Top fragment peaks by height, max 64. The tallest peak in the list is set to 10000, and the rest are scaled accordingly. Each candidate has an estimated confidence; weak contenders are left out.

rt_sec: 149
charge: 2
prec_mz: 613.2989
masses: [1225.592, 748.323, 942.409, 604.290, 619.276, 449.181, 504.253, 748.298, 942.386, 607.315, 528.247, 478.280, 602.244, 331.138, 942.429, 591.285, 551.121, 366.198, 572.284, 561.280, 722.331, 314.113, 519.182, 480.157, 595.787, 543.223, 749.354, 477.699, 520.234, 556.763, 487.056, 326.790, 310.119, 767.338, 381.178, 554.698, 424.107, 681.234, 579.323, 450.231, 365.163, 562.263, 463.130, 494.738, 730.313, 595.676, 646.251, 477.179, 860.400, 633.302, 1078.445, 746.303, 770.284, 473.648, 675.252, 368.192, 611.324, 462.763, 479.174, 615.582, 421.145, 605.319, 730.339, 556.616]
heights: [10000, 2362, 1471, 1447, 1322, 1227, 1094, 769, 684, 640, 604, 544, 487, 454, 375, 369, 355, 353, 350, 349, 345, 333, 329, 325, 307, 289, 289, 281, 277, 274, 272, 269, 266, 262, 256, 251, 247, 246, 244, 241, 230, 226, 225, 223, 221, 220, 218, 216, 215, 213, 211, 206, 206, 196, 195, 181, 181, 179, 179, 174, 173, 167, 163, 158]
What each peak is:
y4: 504.253
y5: 619.276
y6: 748.323
y7: 942.409
y8 2+: 528.247
y9 2+: 556.763
b4: 478.280
b5: 607.315
y5-NH3: 602.244
y6-H2O: 730.313
a5: 579.323
precursor-H2O 2+: 604.290
precursor: 1225.592
Plausible peptides:
  LGIH[+57.0215]EDSQNR	good
Mods: carbamidomethylation on H4; Monoisotopic mass: 1224.5847 Da; Mass error: -1.2 ppm; Cleavages seen: 6 of 9; Protein match: Heat shock protein HSP 90-alpha (Hsp90aa1, P07901); Protein's organism: Mus musculus; Order not shown by the fragments: S7-R10

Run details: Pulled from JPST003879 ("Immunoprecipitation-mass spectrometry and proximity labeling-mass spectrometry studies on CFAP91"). Species: Mus musculus. The sample: method: nanoLC-MS/MS, timsTOF Pro. Digestion was done with trypsin.